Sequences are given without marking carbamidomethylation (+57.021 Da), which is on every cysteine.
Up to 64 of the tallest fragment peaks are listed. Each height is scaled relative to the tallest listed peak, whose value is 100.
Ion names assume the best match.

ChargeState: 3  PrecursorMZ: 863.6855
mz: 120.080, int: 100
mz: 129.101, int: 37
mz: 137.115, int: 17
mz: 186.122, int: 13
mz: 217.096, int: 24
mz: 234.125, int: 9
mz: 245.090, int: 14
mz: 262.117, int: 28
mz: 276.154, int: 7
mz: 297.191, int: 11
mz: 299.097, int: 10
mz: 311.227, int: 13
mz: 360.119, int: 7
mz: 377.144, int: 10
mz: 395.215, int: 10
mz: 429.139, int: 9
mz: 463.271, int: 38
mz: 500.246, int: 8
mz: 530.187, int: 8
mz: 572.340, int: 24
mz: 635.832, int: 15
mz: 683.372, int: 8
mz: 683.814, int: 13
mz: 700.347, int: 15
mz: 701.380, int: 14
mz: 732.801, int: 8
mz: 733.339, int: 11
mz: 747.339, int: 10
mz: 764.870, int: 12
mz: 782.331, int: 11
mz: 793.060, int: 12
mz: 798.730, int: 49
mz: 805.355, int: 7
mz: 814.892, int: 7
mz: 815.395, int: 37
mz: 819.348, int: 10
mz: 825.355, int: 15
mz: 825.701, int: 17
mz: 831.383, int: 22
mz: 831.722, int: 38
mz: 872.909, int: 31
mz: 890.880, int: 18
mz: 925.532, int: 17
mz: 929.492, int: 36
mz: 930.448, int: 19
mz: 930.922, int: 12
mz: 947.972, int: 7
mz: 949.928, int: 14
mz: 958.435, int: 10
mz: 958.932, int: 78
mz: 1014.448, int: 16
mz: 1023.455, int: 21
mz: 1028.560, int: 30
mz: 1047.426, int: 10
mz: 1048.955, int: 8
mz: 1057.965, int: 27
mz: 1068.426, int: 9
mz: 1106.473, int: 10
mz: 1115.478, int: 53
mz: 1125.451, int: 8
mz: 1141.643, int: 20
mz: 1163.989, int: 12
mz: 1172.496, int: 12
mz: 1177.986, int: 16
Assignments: y6 925.532, y6 2+ 463.271, y9 2+ +TED 635.832, y10 2+ +E 700.347, y11 2+ +E 764.870, y12 2+ +T 815.395, y13 2+ +D 872.909, y15 2+ +GD 958.932, y16 2+ +E 1023.455, b2 +FN 262.117, b3 +D 377.144, y1-H2O 137.115, y15-H2O 2+ 949.928, y16-H2O 2+ 1014.448, y17-H3PO4 2+ 1057.965, y18-H3PO4 2+ 1115.478, y19-H3PO4 2+ 1172.496, b2-NH3 245.090, b3-NH3 360.119, a2 234.125, immonium F 120.080
Plausible peptides:
* FNDS[+79.9663]EGDDTEETEDYR[+10.0083]QFR[+10.0083]K[+8.0142] (prob. 0.99)
PTMs: phosphorylation on S4, a heavy SILAC label on R16, a heavy SILAC label on R19 and a heavy SILAC label on K20; Molecular formula: C85[13C]18H150N19[15N]10O46P; Bond coverage: 10 of 19; Protein match: Bcl-2-associated transcription factor 1 (BCLAF1, Q9NYF8); Protein positions: 394-413; Taxon: Homo sapiens; Order not fixed by the main ion series: F1-N2, G6-D7, T12-D14, Y15-K20

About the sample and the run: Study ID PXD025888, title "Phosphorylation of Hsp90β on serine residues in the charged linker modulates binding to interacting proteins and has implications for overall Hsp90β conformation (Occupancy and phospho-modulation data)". The origin of the sample is Homo sapiens. Data were collected on Orbitrap Fusion.